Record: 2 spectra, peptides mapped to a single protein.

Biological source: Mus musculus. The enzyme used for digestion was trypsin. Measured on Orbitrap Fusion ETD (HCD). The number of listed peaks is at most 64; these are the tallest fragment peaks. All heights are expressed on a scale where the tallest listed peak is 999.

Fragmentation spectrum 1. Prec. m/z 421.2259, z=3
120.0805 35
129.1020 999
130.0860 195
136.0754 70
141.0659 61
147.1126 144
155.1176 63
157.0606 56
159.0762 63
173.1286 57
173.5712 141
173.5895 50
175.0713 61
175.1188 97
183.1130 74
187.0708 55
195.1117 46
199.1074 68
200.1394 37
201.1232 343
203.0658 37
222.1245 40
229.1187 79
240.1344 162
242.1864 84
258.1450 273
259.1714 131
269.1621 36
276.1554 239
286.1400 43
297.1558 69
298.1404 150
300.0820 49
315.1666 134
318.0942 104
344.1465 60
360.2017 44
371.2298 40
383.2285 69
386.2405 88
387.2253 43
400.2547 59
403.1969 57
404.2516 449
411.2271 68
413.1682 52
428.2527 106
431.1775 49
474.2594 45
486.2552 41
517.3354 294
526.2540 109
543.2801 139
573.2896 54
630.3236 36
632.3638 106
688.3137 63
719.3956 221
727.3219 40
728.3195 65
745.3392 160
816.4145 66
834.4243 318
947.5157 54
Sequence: KADLN[Deamidated]SDIKEK (99%)
Peak labels: 129.1020 y1-H2O; 130.0860 y1-NH3; 147.1126 y1; 159.0762 int(AD-CO); 175.0713 int(N[Deamidated]S-CO); 183.1130 b2-NH3; 187.0708 int(AD); 200.1394 b2; 201.1232 int(DL-CO); 203.0658 int(N[Deamidated]S); 229.1187 int(DL); 242.1864 int(IK); 258.1450 y2-H2O; 259.1714 y4(2+); 276.1554 y2; 297.1558 b3-H2O; 298.1404 b3-NH3; 300.0820 int(N[Deamidated]SD-H2O); 315.1666 b3; 318.0942 int(N[Deamidated]SD); 344.1465 int(DLN[Deamidated]); 360.2017 y6(2+); 371.2298 int(IKE); 386.2405 y3-H2O; 387.2253 y3-NH3; 400.2547 a4; 404.2516 y3; 411.2271 b4-NH3; 428.2527 b4; 431.1775 int(DLN[Deamidated]S); 474.2594 y8(2+); 486.2552 int(DIKE); 517.3354 y4; 526.2540 b5-NH3; 543.2801 b5; 632.3638 y5; 719.3956 y6; 727.3219 b7-H2O; 728.3195 b7-NH3; 745.3392 b7; 816.4145 y7-H2O; 834.4243 y7; 947.5157 y8

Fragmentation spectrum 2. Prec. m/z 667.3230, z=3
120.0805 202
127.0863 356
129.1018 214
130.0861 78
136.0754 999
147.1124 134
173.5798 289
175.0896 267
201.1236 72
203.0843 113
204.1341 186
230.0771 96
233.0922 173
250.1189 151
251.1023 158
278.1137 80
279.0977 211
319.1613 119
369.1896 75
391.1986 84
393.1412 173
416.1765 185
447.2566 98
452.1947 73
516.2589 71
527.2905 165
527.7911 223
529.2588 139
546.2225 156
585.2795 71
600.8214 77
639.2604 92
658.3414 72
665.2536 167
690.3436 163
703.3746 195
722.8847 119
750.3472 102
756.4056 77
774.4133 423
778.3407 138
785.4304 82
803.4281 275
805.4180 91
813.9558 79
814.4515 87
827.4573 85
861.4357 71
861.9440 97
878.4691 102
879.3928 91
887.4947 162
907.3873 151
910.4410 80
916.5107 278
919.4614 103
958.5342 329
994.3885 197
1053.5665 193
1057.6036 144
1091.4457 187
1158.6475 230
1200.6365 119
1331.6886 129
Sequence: YDNYIMFHLINEKDGK (99%)
Peak labels: 120.0805 immonium F; 129.1018 y1-H2O; 130.0861 y1-NH3; 136.0754 immonium Y; 147.1124 y1; 204.1341 y2; 251.1023 a2; 279.0977 b2; 319.1613 y3; 391.1986 int(NYI); 393.1412 b3; 416.1765 int(MFH); 447.2566 y4; 527.2905 y9(2+); 529.2588 int(IMFH); 600.8214 y10(2+); 690.3436 y6; 722.8847 y12(2+); 803.4281 y7; 861.4357 y14(2+); 861.9440 y14(2+) 13C; 910.4410 y15-NH3(2+); 916.5107 y8; 1053.5665 y9; 1200.6365 y10; 1331.6886 y11

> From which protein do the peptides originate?
Major urinary protein 4 (Mup4, P11590).

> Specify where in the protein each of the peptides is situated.
YDNYIMFHLINEKDGK (113-128), KADLNSDIKEK (139-149).

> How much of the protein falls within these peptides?
Residue count: 27 covered of 178 total (15%).